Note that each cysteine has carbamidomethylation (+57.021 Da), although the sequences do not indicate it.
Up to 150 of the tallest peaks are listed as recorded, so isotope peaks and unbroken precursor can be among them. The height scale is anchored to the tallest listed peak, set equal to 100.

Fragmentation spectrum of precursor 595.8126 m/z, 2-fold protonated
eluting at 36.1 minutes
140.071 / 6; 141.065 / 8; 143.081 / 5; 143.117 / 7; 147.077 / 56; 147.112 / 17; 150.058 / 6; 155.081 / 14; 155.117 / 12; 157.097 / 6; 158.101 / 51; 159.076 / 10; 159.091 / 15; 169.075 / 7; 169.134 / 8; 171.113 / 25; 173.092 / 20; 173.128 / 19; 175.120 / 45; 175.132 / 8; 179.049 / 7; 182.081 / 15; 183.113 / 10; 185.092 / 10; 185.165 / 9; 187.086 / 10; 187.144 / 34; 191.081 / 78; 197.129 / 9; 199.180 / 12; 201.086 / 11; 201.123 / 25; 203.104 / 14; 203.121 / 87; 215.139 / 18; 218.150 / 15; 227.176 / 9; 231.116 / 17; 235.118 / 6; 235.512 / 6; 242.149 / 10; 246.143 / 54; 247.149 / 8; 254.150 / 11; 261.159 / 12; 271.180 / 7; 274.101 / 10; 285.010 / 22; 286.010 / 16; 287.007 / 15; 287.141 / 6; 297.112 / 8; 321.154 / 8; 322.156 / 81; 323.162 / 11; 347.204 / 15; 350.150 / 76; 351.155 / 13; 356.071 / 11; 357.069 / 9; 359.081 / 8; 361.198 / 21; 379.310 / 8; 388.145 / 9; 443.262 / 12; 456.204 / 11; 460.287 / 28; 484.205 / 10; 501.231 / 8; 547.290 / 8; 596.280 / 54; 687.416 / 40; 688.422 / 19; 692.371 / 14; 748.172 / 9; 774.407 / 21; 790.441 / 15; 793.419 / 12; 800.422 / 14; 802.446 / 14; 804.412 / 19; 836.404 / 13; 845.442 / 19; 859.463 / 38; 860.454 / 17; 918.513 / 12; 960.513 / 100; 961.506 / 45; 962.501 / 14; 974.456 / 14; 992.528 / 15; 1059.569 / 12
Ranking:
  MVTGDNILTAR [0.99]
Modifications: none
Formula: C49H87N15O17S
Calculated mass: 1189.6125 Da
Error: -1.6 ppm
Intensity explained: 25%
Bond coverage: 8 of 10
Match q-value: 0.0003
From protein: Calcium-transporting ATPase (MMYC01_205437, A0A175W4E8)
Residues: 760-770
Species: Madurella mycetomatis
Order not shown by the fragments: N6-I7, T9-A10
Fragment ions: 175.120 y1+, 203.121 a2+, 231.116 b2+, 274.101 TGD internal, 347.204 y3+, 388.145 TGDN internal, 443.262 y4-NH3+, 460.287 y4+, 687.416 y6+, 688.422 y6+ 13C, 802.446 y7+, 859.463 y8+, 960.513 y9+, 1059.569 y10+

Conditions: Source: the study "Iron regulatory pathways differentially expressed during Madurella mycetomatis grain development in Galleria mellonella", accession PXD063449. The sample is from Madurella mycetomatis. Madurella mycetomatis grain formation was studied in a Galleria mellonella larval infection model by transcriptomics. Recorded for this sample: strain: MM55; material: mycelia; treatment: iron limitation; time: 7 days; medium: iron-deplete yeast nitrogen base with glucose and glutamine, pH 6.5; extract: SDS lysate, FASP tryptic digest. The proteins were cleaved with trypsin. For these measurements the instrument was Q Exactive and fragmentation was done by HCD.